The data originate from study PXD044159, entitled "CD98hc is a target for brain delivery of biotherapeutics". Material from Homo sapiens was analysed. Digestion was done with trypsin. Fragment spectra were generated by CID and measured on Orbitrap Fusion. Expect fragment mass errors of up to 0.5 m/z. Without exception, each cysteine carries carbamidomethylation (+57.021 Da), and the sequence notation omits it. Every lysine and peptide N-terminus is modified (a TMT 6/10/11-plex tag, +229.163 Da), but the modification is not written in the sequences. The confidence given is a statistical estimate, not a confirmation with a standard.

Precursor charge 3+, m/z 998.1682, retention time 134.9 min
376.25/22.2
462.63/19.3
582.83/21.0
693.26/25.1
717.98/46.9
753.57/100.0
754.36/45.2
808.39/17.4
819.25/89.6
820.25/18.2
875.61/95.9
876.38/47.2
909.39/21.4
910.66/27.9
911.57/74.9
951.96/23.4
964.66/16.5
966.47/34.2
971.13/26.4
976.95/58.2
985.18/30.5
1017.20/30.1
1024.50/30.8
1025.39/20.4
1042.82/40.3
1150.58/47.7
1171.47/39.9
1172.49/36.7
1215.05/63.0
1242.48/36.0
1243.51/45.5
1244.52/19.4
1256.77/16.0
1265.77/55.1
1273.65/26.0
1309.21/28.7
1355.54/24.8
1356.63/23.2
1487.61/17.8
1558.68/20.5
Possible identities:
* DQLEAHIQAAQ[Deamidated]AMLAM[Oxidation]DTDETSK (confidence 25%)
* DQ[Deamidated]LEAHIQAAQAMLAM[Oxidation]DTDETSK (confidence 10%)
* DQLEAHIQ[Deamidated]AAQAMLAM[Oxidation]DTDETSK (confidence 5%)
Positional isomers that this scan does not fully resolve.
Ion assignments, taking the likeliest candidate: b12(2+) (753.57), b14(2+) (875.61), b13(2+) (819.25), b15(2+) (911.57), b20(2+) (1215.05), b21(2+) (1265.77), b19(2+) (1150.58), b17(2+) (1042.82), y8 (1171.47), y8 iso1 (1172.49), y9 (1242.48), y7 (1024.50), b16(2+) (985.18), b22(2+) (1309.21), y4 (693.26), y10 (1355.54), y10 iso1 (1356.63), y1 (376.25), y6 (909.39), b8(2+) (582.83), y7 iso1 (1025.39), b6(2+) (462.63), y5 (808.39), b21-18(2+) (1256.77)